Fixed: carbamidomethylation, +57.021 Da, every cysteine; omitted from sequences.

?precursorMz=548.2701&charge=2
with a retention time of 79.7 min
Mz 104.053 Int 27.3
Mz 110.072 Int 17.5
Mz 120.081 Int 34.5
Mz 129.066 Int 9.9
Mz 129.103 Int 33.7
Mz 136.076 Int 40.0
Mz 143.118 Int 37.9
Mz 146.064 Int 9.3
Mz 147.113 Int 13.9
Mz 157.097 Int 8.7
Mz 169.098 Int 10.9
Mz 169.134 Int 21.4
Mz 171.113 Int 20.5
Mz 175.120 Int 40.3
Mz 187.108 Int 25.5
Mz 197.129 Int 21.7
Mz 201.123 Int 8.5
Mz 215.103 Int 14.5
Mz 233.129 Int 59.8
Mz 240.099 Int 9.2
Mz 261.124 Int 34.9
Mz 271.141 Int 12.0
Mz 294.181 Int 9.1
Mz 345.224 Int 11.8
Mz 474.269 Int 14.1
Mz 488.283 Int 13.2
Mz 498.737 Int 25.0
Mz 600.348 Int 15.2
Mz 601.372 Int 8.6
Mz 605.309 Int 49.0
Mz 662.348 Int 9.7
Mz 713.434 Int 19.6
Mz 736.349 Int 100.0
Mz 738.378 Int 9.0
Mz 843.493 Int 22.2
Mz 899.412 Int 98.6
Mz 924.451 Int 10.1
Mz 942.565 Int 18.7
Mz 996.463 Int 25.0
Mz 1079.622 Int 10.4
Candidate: VPYMMEAVR (prob. 99%)
Formula: C48H78N12O13S2
Monoisotopic mass: 1094.5253 Da
Mass error: +0.3 ppm
Intensity explained: 64%
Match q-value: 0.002
Protein match: Hydroxyacyl-coenzyme A dehydrogenase, mitochondrial (DPMN_035721, A0A9D4RN86)
Order not shown by the fragments: A7-V8
Labelled peaks:
104.053 imm(M)
136.076 imm(Y)
143.118 internal AV-CO
169.134 a2
171.113 internal AV
175.120 y1
197.129 b2
233.129 internal PY-CO
261.124 internal PY
345.224 y3
474.269 y4
498.737 y8 2+
605.309 y5
736.349 y6
899.412 y7
996.463 y8

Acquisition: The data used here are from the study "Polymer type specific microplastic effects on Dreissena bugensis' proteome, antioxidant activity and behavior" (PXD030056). The sample was obtained from Dreissena rostriformis bugensis. Quagga mussels (Dreissena bugensis) were exposed for nine days to microplastic particles of polyamide, polyethylene terephthalate, polystyrene or polylactic acid, or to ground mussel shell as a natural particle control. Behaviour, antioxidant enzyme activity and the digestive gland proteome were compared between exposure groups. Conditions of this sample: material: digestive gland. Digestion of the proteins employed trypsin. Acquisition instrument: Q Exactive HF-X.